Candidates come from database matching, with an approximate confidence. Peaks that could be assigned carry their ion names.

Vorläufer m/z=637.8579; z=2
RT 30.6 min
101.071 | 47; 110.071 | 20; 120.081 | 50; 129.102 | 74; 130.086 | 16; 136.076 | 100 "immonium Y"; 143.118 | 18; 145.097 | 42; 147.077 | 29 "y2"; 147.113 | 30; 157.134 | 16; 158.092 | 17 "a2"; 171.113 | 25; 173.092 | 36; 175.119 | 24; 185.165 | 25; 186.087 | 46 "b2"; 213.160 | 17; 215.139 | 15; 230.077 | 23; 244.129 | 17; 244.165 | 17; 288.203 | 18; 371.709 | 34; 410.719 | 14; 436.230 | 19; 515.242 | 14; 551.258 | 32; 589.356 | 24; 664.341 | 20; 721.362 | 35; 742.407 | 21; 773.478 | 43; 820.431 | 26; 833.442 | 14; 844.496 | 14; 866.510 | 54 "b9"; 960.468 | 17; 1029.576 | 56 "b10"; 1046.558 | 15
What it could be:
1) ANVTKPVVGYVAG, 0.70

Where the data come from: Peptides were generated by digestion with trypsin. Measured on Orbitrap Exploris 480 (HCD).